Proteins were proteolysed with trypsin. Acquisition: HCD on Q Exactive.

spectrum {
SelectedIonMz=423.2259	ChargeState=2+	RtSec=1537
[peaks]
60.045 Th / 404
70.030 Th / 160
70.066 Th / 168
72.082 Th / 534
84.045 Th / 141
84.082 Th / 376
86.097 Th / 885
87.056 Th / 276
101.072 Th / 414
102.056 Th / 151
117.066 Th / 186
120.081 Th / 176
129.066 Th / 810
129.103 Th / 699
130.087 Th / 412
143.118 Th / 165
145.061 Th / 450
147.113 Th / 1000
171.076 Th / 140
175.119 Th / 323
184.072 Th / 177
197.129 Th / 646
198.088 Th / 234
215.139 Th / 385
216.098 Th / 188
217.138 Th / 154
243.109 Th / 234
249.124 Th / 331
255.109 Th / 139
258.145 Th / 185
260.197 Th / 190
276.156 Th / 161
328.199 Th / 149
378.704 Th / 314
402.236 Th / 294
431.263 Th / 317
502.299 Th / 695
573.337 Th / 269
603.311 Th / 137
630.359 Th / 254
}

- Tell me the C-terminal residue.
  Lysine, i.e. K.

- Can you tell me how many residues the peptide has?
  Number of residues: 10.

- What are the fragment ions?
  y1 (147.113) | y2 (260.197) | y4 (431.263) | y5 (502.299) | y6 (573.337) | y7 (630.359) | b2 (129.066) | b3 (216.098) | y1-H2O (129.103) | y1-NH3 (130.087) | y9-H2O(2+) (378.704) | b3-H2O (198.088) | b4-H2O (255.109) | a2 (101.072) | internal GS-CO (117.066) | internal GS (145.061) | internal AGN (243.109) | immonium S (60.045) | immonium K-NH3 (84.082) | immonium L/I (86.097) | immonium N (87.056)

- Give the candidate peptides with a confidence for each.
  * AGSGAAGNLK	strong

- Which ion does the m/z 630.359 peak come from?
  The peak at m/z 630.359 is assigned to y7, which represents the last 7 residues (GAAGNLK), charge 1+.

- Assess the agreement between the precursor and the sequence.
  Theory gives m/z 423.2274; the error is then -3.6 ppm.

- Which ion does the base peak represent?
  At m/z 147.113 the ion is y1, which denotes the last residue (K), charge 1+.